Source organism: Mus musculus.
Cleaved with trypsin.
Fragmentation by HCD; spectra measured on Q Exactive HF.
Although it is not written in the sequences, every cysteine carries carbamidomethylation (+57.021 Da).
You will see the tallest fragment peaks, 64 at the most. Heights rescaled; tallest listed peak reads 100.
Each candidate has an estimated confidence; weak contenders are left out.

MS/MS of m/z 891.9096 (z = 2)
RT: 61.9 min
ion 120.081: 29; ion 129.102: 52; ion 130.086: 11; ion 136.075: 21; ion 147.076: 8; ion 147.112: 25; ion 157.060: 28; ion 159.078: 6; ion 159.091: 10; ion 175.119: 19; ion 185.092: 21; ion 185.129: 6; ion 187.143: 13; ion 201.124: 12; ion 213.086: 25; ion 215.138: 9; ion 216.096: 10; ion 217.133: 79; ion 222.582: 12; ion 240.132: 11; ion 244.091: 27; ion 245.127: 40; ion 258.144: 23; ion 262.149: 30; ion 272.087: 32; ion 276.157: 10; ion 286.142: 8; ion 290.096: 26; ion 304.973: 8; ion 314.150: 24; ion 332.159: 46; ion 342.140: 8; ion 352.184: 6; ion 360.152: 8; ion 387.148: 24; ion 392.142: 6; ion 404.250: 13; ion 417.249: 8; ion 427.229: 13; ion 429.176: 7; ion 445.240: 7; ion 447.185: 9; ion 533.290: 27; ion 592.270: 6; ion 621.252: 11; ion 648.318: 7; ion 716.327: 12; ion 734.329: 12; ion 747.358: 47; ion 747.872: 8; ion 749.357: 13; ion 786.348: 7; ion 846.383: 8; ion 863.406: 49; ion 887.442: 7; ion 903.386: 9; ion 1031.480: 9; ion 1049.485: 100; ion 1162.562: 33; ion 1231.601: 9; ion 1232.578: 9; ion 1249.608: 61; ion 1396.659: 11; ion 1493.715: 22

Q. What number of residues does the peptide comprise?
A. 15 residues.

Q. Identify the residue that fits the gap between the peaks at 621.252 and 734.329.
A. The gap comes to 113.077. The residue that fits is leucine or isoleucine (L/I), residue mass 113.084.

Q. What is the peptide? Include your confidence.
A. SSDPFSLWNTDEKEK
Probability: 99%
Alternative assignments: none in contention

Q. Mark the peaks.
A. imm(F) at 120.081 | y1-H2O at 129.102 | y1-NH3 at 130.086 | a2 at 147.076 | y1 at 147.112 | b2-H2O at 157.060 | imm(W) at 159.091 | internal-DP-CO at 185.092 | internal-SL at 201.124 | internal-DP at 213.086 | internal-NT at 216.096 | internal-PF-CO at 217.133 | internal-PF at 245.127 | y2-H2O at 258.144 | b3-H2O at 272.087 | y2 at 276.157 | b3 at 290.096 | internal-PFS-H2O at 314.150 | internal-PFS at 332.159 | internal-DPF at 360.152 | b4 at 387.148 | y3 at 404.250 | internal-PFSL at 445.240 | internal-SDPF at 447.185 | y4 at 533.290 | b6 at 621.252 | y5 at 648.318 | b7-H2O at 716.327 | b7 at 734.329 | y12 2+ at 747.358 | y6 at 749.357 | y7-NH3 at 846.383 | y7 at 863.406 | y8-H2O at 1031.480 | y8 at 1049.485 | y9 at 1162.562 | y10-H2O at 1231.601 | y10-NH3 at 1232.578 | y10 at 1249.608 | y11 at 1396.659 | y12 at 1493.715

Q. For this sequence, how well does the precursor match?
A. Computed m/z 891.9127, giving -3.5 ppm error.